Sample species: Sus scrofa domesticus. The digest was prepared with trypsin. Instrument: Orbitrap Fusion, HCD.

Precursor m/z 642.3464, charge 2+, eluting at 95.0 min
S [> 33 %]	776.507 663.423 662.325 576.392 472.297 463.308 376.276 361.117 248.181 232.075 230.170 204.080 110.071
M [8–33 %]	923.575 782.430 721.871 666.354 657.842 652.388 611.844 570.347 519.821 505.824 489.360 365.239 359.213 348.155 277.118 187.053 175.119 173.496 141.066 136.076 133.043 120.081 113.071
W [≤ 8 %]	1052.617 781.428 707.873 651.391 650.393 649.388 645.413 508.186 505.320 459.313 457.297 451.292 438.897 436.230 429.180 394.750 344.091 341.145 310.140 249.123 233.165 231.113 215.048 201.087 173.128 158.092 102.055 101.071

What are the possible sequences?
C(+57.02)AEFLSLSK(+229.16), probability 0.99

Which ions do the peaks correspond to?
102.06 is imm(E), 120.08 is imm(F), 133.04 is a1, 201.09 is AE internal, 204.08 is a2, 230.17 is cleaved tag, 232.08 is b2, 249.12 is EF-CO internal, 277.12 is EF internal, 348.16 is AEF internal, 361.12 is b3, 376.28 is y1, 463.31 is y2, 508.19 is b4, 576.39 is y3, 645.41 is y4-H2O, 663.42 is y4, 776.51 is y5, 923.58 is y6, 1052.62 is y7